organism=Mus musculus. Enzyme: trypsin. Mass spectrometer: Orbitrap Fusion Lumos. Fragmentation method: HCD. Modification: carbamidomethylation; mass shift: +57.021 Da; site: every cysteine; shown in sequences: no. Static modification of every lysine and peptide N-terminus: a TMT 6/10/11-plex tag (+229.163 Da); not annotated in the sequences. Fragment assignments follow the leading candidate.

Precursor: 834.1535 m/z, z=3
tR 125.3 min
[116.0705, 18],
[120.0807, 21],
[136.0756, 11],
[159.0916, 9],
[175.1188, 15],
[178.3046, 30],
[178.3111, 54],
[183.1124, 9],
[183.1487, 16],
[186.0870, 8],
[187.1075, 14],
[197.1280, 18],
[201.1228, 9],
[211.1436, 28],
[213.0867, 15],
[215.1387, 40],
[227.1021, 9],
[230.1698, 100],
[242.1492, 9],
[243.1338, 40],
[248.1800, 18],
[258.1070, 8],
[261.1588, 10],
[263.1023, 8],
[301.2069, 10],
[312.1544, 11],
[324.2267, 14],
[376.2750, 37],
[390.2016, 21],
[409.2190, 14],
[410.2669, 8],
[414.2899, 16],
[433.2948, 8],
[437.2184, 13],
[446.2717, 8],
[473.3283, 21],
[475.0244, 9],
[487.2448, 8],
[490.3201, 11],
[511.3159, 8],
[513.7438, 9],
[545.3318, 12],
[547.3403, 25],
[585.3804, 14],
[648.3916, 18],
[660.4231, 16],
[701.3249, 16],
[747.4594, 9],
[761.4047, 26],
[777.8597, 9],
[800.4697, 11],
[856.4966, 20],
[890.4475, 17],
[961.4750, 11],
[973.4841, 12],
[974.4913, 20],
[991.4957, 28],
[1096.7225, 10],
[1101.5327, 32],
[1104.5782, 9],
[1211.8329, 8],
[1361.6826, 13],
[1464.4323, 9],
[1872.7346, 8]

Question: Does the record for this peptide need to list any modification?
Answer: No, none.

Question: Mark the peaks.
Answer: 376.2750 = y1 +K, 490.3201 = y2 +N, 547.3403 = y3 +G, 660.4231 = y4 +L, 1096.7225 = y8, 301.2069 = b1 +A, 414.2899 = b2 +L, 545.3318 = b3 +M, 761.4047 = b5 +TD, 890.4475 = b6 +E, 991.4957 = b7 +T, 1104.5782 = b8 +I, 973.4841 = b7-H2O, 324.2267 = int. PIL, 230.1698 = cleaved tag

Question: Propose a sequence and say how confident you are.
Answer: {"ALMTDETISNVPILILGNK": 0.99}

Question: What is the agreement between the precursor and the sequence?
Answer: Compared with the calculated m/z (834.1535), the error amounts to 0.0 ppm.

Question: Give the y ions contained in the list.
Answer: y1, y2, y3, y4 and y8.

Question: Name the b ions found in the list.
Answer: b1, b2, b3, b5, b6, b7 and b8.

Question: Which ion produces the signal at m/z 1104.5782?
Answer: m/z 1104.5782 is due to b8, that is, the first 8 residues (ALMTDETI), charge 1+.